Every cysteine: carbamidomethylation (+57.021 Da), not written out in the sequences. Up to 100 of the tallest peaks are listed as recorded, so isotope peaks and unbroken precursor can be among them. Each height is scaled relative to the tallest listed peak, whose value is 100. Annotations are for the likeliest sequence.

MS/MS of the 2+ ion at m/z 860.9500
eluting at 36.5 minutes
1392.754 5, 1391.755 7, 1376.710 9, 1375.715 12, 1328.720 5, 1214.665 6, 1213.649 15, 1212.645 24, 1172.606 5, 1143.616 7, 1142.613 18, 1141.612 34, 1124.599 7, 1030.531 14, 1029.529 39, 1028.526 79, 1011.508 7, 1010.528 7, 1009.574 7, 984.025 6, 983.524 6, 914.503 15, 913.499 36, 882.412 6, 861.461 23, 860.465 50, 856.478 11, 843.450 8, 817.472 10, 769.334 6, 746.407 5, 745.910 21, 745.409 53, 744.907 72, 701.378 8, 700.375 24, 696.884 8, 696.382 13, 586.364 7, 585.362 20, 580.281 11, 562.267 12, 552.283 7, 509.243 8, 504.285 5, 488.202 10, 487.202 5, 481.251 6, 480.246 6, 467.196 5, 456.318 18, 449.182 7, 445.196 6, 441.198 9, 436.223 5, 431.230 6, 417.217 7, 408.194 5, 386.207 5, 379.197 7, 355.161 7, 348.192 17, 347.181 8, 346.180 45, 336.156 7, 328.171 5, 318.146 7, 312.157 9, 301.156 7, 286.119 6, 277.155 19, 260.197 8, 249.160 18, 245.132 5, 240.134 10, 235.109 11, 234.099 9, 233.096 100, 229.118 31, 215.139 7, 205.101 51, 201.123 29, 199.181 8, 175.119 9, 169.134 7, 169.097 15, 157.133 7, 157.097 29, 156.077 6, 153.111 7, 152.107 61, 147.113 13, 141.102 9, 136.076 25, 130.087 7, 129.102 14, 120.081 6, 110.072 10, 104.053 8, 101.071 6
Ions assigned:
175.119	y1
700.375	y6
1009.574	y8
1124.599	y9
1391.755	y12
696.382	y12 2+
744.907	y13 2+
233.096	b2
386.207	y3-NH3
205.101	a2
480.246	internal PPGLD
104.053	M immonium
234.099	b2 13C
696.884	y12 2+ 13C
701.378	y6 13C
745.409	y13 2+ 13C
745.910	y13 2+ 13C2
746.407	y13 2+ 13C3
1392.754	y12 13C
Ranked matches:
1. MTPPGLDK(cr)LPEAVER (99%)
Modified residues: crotonylation on K8 | Elemental formula: C76H125N19O24S | Calculated mass: 1719.8866 Da | Explained intensity: 27% | Cleavages seen: 6 of 14 | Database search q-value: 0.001 | Measured neutral mass: 1719.885 Da | Residues the ladder does not order: M1-T2, P4-L6, K8-L9, P10-E14

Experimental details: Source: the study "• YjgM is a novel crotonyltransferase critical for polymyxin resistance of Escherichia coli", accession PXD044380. The sample comes from Escherichia coli. Whole-cell protein digested with trypsin; crotonyl-lysine peptides enriched with anti-crotonyl resin; nanoLC on a 15 cm C18 column with a 40 min gradient; NSI Q Exactive Plus MS/MS. Sample conditions: material: whole-cell protein; genotype: wild type; extract: crotonyl-lysine peptide enrichment. The peptides result from digestion with trypsin. Fragmentation method: HCD.